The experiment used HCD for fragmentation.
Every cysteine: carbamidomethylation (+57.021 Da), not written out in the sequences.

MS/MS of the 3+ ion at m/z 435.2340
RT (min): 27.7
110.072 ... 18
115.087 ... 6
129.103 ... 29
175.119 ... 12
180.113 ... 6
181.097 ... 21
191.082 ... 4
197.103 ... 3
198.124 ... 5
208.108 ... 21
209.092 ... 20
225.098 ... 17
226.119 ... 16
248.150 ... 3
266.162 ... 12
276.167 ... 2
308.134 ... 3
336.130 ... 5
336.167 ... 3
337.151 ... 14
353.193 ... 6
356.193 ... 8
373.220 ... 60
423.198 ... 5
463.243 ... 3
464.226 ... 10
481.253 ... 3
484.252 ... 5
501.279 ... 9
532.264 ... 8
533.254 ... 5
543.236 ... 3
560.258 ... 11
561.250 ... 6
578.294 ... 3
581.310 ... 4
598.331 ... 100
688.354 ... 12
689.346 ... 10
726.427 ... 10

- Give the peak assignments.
  imm. H 110.072
y1+ 175.119
internal SH-CO 197.103
a2+ 198.124
b2-H2O+ 208.108
b2-NH3+ 209.092
internal SH 225.098
b2+ 226.119
internal HK 266.162
y2+ 276.167
b3-H2O+ 336.167
b3-NH3+ 337.151
internal SHK 353.193
y3-NH3+ 356.193
y3+ 373.220
b4-H2O+ 423.198
internal QSHK 481.253
y4-NH3+ 484.252
y4+ 501.279
b5-H2O+ 560.258
y5-NH3+ 581.310
y5+ 598.331
b6-H2O+ 688.354
y6+ 726.427

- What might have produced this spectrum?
  1) QPQSHKPQPTR	almost certain, 99%

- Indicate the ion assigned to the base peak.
  Identity of m/z 598.331: y5+ - the last 5 residues (PQPTR), charge 1+.

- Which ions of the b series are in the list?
  b2.